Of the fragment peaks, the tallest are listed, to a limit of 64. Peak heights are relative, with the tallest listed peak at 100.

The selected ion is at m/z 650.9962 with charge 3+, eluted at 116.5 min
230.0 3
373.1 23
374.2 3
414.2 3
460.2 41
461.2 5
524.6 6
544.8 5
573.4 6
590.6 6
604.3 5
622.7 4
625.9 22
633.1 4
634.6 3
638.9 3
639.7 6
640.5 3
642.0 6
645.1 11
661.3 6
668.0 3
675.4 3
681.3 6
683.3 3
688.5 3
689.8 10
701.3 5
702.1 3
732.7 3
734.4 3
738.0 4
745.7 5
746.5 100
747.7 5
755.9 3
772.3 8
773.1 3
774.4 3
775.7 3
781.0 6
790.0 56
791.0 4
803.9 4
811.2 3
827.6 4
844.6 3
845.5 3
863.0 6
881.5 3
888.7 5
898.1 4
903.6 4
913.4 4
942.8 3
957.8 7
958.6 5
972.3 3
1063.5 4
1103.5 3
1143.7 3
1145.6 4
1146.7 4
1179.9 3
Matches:
  [TMT6plex]-AISC[Carbamidomethyl]LNC[Carbamidomethyl]MAQLSPTR: 99%
PTMs: a TMT 6/10/11-plex tag on the N-terminus, carbamidomethylation on C4 and carbamidomethylation on C7
Precursor mass error: -1.0 ppm
Bonds covered: 10 of 14
Source protein: Wolframin (WFS1, O76024)
Residues: 844-858
Protein's organism: Homo sapiens
Order taken from the database: A1-I2, S3-C4, P13-R15
What each peak is:
230.0 3 none
373.1 23 y3
374.2 3 y3 13C
414.2 3 b2
460.2 41 y4
461.2 5 y4 13C
524.6 6 none
544.8 5 none
573.4 6 y5
590.6 6 none
604.3 5 none
622.7 4 none
625.9 22 b9^2+
633.1 4 none
634.6 3 none
638.9 3 none
639.7 6 none
640.5 3 none
642.0 6 none
645.1 11 parent-18^3+
661.3 6 b4
668.0 3 none
675.4 3 none
681.3 6 none
683.3 3 y6-18
688.5 3 none
689.8 10 b10^2+
701.3 5 y6
702.1 3 none
732.7 3 none
734.4 3 none
738.0 4 none
745.7 5 none
746.5 100 b11^2+
747.7 5 none
755.9 3 none
772.3 8 y7
773.1 3 y7 13C
774.4 3 b5
775.7 3 none
781.0 6 none
790.0 56 b12^2+
791.0 4 none
803.9 4 none
811.2 3 none
827.6 4 none
844.6 3 none
845.5 3 none
863.0 6 none
881.5 3 none
888.7 5 none
898.1 4 none
903.6 4 y8
913.4 4 none
942.8 3 none
957.8 7 none
958.6 5 none
972.3 3 none
1063.5 4 y9
1103.5 3 none
1143.7 3 none
1145.6 4 none
1146.7 4 none
1179.9 3 none

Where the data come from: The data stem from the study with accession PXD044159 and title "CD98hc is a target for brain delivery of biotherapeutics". Source species: Homo sapiens. The digest was prepared with trypsin. The mass spectrometer used was Orbitrap Fusion, with CID as the fragmentation method. Fragment tolerance: 0.5 m/z.